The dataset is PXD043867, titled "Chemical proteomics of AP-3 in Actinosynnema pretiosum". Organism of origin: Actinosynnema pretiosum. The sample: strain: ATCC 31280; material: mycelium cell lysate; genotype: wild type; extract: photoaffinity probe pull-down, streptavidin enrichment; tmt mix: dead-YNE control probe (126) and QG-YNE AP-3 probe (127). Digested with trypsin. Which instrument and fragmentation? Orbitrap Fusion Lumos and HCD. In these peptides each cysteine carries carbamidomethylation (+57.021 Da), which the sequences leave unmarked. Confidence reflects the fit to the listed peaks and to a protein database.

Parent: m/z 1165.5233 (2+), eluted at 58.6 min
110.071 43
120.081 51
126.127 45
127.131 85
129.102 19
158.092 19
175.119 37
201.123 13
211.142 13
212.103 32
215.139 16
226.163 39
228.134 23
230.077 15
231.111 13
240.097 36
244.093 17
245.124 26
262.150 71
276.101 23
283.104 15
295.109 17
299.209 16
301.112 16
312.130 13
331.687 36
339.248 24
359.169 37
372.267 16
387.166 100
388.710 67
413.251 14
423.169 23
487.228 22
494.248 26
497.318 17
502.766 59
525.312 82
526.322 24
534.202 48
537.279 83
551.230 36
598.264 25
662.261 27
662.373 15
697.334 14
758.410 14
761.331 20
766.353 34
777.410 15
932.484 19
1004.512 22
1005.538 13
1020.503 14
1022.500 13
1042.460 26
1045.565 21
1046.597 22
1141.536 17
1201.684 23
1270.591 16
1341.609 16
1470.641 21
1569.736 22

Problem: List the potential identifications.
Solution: [Gln->pyro-Glu]-QQFM[Oxidation]QVVEAEVFEGGDAGFSR
Confidence: 0.99

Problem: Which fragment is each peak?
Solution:
120.081 immonium F
158.092 y1-NH3
175.119 y1
212.103 a2
230.077 int(GGD)
240.097 b2
244.093 int(EGG)
245.124 y2-NH3
262.150 y2
301.112 int(GGDA)
359.169 a3
387.166 b3
423.169 int(QFM[Oxidation])
534.202 b4
537.279 y5
551.230 int(QFM[Oxidation]Q)
598.264 b5-CH4SO
662.261 b5
697.334 b6-CH4SO
761.331 b6
766.353 y8
1042.460 y10
1141.536 y11
1270.591 y12
1341.609 y13
1470.641 y14
1569.736 y15

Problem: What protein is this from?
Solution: EF-hand domain-containing protein (KCV87_01120, A0AA45L7K1), residues 79 to 99.

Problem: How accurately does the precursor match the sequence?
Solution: The computed m/z is 1165.5233; the error is therefore 0.0 ppm.